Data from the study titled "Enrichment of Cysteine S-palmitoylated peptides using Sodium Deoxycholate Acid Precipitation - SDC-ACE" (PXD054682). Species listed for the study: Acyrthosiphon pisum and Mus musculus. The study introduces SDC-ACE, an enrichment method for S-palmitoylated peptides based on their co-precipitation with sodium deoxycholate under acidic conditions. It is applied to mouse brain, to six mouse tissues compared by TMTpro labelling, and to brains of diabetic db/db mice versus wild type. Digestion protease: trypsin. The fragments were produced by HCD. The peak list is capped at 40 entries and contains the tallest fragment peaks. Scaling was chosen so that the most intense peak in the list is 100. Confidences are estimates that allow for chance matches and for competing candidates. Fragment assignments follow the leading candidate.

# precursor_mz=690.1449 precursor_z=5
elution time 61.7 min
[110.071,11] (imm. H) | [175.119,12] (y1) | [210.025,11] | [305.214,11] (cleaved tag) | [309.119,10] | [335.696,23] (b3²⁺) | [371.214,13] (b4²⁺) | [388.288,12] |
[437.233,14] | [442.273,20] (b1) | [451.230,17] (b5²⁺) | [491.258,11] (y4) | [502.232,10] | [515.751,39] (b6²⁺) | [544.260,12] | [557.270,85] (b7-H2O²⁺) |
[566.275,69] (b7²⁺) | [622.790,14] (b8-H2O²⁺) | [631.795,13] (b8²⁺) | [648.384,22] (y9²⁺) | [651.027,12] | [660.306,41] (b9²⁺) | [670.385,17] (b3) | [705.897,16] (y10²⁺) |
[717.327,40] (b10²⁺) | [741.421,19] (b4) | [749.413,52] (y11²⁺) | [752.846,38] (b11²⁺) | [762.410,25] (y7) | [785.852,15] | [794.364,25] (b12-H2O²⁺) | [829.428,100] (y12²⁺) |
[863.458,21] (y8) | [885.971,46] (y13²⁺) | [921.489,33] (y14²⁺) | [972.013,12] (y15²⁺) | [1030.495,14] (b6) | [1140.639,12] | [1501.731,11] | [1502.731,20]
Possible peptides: {"(tmtpro)-HLDAC(cam)ETMGNATAIC(cam)SDK(tmtpro)TGTLTTNR": "firm, 99%"}
PTMs: a TMTpro tag on the N-terminus, carbamidomethylation on C5, carbamidomethylation on C15 and a TMTpro tag on K18 | Chemical formula: C128[13C]14H238N38[15N]4O50S3 | Calculated monoisotopic mass: 3445.6885 Da | Precursor error: -0.1 ppm | Share of listed intensity explained: 86% | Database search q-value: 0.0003 | Order not shown by the fragments: L2-D3, G20-L22, T23-N25